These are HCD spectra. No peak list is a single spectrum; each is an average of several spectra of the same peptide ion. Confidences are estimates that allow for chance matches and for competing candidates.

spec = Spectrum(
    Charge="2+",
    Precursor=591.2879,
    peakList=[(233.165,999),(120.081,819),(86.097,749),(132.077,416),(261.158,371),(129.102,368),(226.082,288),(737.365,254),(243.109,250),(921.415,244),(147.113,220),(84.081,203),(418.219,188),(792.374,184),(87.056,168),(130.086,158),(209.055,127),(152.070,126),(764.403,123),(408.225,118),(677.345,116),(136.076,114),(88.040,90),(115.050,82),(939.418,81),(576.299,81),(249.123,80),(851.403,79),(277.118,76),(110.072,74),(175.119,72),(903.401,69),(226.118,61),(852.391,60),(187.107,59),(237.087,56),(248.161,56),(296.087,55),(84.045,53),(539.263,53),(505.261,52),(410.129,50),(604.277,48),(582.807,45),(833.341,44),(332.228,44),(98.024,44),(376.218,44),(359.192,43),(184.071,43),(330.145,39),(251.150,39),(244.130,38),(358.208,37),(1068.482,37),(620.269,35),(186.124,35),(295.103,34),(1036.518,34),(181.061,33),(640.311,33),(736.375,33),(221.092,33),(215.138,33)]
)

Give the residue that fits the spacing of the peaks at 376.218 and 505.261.
gap=129.043; residue=glutamate (E); residue mass=129.043

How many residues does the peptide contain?
10 residues in total.

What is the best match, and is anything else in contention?
LFEDTAEQTK
Conf.: very high, 99%

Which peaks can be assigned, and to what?
233.17 [a2], 120.08 [F immonium], 86.10 [L/I immonium], 261.16 [b2], 129.10 [y1-H2O], 921.42 [y8], 147.11 [y1], 84.08 [K-NH3 immonium], 792.37 [y7], 130.09 [y1-NH3], 677.35 [y6], 88.04 [D immonium], 576.30 [y5], 249.12 [internal-FE-CO], 277.12 [internal-FE], 903.40 [y8-H2O], 248.16 [y2], 84.05 [E-H2O immonium], 505.26 [y4], 376.22 [y3], 359.19 [y3-NH3], 358.21 [y3-H2O], 1068.48 [y9]

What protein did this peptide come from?
Uncharacterized protein YmfI (ymfI, P75972), residues 10 to 19.